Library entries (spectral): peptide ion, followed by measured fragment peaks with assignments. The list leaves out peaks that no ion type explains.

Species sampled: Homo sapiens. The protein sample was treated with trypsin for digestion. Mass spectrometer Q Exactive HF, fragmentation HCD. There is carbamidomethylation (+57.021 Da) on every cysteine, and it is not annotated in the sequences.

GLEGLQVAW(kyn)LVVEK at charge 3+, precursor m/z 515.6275
-----
129.102,9 = y(1)-H2O
130.086,7 = y(1)-NH3
143.118,100 = a(2)
147.113,14 = y(1)
169.061,4 = internal-EG-H2O
171.113,36 = b(2)
185.165,8 = internal-LV-CO
187.071,11 = internal-EG
200.139,5 = internal-QV-CO
201.123,4 = internal-VE-CO
213.160,5 = internal-LV
228.134,5 = internal-QV
229.119,4 = internal-VE
242.150,6 = internal-LQ
258.145,9 = y(2)-H2O
262.118,6 = internal-AW(kyn)
276.155,13 = y(2)
282.145,11 = b(3)-H2O
299.171,14 = internal-GLQ
300.154,7 = b(3)
304.165,8 = internal-W(kyn)L
375.201,6 = internal-AW(kyn)L
375.227,19 = y(3)
403.233,5 = internal-W(kyn)LV
428.214,5 = internal-EGLQ
442.267,7 = a(5)
470.260,6 = b(5)
474.297,14 = y(4)
529.304,4 = y(9)-H2O 2+
587.376,18 = y(5)
598.320,8 = b(6)
697.386,4 = b(7)
760.421,5 = y(6)-NH3
777.449,16 = y(6)
848.487,24 = y(7)
947.555,11 = y(8)
1075.613,4 = y(9)
-----
Reliability: fairly confident, 90%

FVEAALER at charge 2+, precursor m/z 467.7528
-----
120.081,100 = immonium F
158.093,4 = y(1)-NH3
175.119,31 = y(1)
201.124,10 = internal-VE-CO
219.149,69 = a(2)
229.118,4 = internal-VE
247.144,12 = b(2)
272.124,4 = internal-EAA
280.166,3 = y(5) 2+
287.135,4 = y(2)-NH3
304.162,5 = y(2)
400.220,4 = y(3)-NH3
417.246,4 = y(3)
488.283,10 = y(4)
559.320,25 = y(5)
670.352,9 = y(6)-H2O
688.362,81 = y(6)
787.430,10 = y(7)
-----
Reliability: confident, 99%

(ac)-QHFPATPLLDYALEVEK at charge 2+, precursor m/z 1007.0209
-----
120.080,4 = immonium F
129.102,5 = y(1)-H2O
130.086,3 = y(1)-NH3
136.075,10 = immonium Y
147.112,6 = y(1)
169.097,2 = internal-PA
171.076,2 = b(1)
183.149,2 = internal-PL-CO
211.144,2 = internal-PL
257.139,11 = internal-HF-CO
270.144,2 = internal-PAT
276.155,4 = y(2)
280.140,2 = a(2)
285.134,15 = internal-HF
290.125,3 = b(2)-H2O
291.109,3 = b(2)-NH3
308.134,100 = b(2)
375.223,4 = y(3)
427.208,14 = a(3)
437.191,2 = b(3)-H2O
439.254,6 = internal-PLLD
455.202,36 = b(3)
480.281,2 = internal-PATPL
504.265,4 = y(4)
593.366,4 = internal-PATPLL
617.348,2 = y(5)
623.291,2 = b(5)
673.355,2 = internal-PLLDYA
688.387,4 = y(6)
706.332,4 = b(6)-H2O
724.338,4 = b(6)
851.451,6 = y(7)
966.466,4 = y(8)
998.511,2 = prec-NH3 2+
1079.561,2 = y(9)
1162.591,5 = b(10)
1289.698,11 = y(11)
1390.739,3 = y(12)
1396.683,3 = b(12)
1461.783,2 = y(13)
1462.793,3 = y(13) isotope
1540.823,3 = y(14)-H2O
1558.832,34 = y(14)
1638.824,2 = b(14)
1705.890,4 = y(15)
-----
Reliability: fairly confident, 90%

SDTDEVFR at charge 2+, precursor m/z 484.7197
-----
120.081,38 = immonium F
158.092,20 = y(1)-NH3
175.071,26 = a(2)
175.119,100 = y(1)
203.067,33 = b(2)
322.188,16 = y(2)
421.255,17 = y(3)
550.298,35 = y(4)
665.324,31 = y(5)
766.372,39 = y(6)
-----
Reliability: confident, 99%